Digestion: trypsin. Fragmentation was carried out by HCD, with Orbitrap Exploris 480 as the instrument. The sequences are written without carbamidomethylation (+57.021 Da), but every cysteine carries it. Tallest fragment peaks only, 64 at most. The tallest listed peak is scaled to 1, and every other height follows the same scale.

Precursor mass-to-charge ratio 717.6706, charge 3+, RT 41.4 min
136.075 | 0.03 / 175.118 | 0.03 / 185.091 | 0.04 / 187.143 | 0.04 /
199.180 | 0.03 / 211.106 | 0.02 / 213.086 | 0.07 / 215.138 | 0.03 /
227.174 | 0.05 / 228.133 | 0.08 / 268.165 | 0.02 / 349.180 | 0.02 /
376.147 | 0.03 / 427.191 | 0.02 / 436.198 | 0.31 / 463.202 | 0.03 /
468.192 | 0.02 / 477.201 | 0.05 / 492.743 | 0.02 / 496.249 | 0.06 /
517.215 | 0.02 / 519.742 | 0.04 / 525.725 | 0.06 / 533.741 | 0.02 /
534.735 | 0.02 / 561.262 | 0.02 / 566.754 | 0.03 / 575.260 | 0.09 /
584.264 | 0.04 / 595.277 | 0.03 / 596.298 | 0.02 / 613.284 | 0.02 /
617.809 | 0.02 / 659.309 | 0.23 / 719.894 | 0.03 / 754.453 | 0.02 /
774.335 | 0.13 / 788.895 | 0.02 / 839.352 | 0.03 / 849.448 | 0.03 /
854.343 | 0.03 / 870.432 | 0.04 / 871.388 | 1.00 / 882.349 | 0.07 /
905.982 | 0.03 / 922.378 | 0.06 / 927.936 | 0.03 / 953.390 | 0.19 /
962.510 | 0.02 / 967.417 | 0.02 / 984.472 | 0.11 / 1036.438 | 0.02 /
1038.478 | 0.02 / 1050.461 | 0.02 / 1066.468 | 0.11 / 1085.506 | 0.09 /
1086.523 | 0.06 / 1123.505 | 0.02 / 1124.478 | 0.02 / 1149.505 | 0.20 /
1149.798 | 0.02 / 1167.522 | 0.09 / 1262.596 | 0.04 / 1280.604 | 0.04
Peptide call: VQTEHN[+0.9840]GDALTLPDYFSSR [strong, 95%]
Modified residues: deamidation on N6 | Molecular formula: C93H139N25O34 | Theoretical neutral mass: 2149.9916 Da | Share of listed intensity explained: 79% | Backbone bonds with an ion: 12 of 18 | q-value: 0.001
Fragment annotation:
- 871.388: y_7
- 436.198: y_7(2+)
- 659.309: y_5
- 1149.505: b_11-H2O
- 953.390: b_9
- 774.335: y_6
- 984.472: y_8
- 1066.468: b_10
- 1167.522: b_11
- 1085.506: y_9
- 575.260: b_11-H2O(2+)
- 228.133: b_2
- 882.349: b_8
- 213.086: int PD
- 496.249: y_4
- 477.201: b_9(2+)
- 1262.596: b_12-H2O
- 187.143: int LT-CO
- 584.264: b_11(2+)
- 1280.604: b_12
- 185.091: int PD-CO
- 595.277: b_5
- 136.075: imm(Y)
- 376.147: int PDY
- 215.138: int LT
- 175.118: y_1
- 427.191: y_7-H2O(2+)
- 533.741: b_10(2+)
- 468.192: b_9-H2O(2+)
- 1038.478: a_10
- 349.180: y_3
- 492.743: y_8(2+)
- 211.106: b_2-NH3